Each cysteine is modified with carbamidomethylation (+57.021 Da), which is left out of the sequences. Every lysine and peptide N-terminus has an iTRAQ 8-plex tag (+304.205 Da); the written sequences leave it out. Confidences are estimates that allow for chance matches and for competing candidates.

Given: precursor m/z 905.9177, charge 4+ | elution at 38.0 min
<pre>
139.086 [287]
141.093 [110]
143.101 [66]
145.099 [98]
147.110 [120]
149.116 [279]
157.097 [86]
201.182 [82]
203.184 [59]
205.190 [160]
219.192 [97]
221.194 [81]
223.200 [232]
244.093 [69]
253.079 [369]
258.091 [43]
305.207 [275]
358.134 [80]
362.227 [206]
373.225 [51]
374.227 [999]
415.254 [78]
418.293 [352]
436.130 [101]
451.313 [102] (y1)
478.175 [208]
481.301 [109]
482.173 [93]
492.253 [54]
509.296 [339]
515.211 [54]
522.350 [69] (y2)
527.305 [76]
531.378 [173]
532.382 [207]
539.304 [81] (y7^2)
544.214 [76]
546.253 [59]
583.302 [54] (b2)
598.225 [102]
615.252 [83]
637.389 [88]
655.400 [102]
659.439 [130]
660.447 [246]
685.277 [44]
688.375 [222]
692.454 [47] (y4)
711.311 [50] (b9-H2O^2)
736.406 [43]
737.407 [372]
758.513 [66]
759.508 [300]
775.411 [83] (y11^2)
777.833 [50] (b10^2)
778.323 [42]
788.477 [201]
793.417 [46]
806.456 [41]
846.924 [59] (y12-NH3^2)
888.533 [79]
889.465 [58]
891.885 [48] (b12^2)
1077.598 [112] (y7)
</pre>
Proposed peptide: YDEPSHM(+15.99)CVDIDECEELTPCQGLAK
Estimated confidence: 90%
Runners-up: none in contention
Modified residues: oxidation on M7; Monoisotopic mass: 3619.6400 Da; Share of listed intensity explained: 9%; From protein: Putative fibrillin-2-like (C7M84_002386, A0A3R7PW33); Protein positions: 1113-1137; Protein's organism: Penaeus vannamei; Observed mass: 3619.642 Da; Order not shown by the fragments: Y1-D2, E3-D10, I11-D12, E13-C14, E15-T18, P19-Q21, G22-L23

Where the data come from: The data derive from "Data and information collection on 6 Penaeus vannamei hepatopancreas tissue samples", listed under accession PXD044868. The biological material was derived from Penaeus vannamei. Conditions of this sample: material: hepatopancreas; treatment: white spot syndrome virus infection; time: 12 h post infection. The enzyme used for digestion was trypsin. The data come from Q Exactive HF.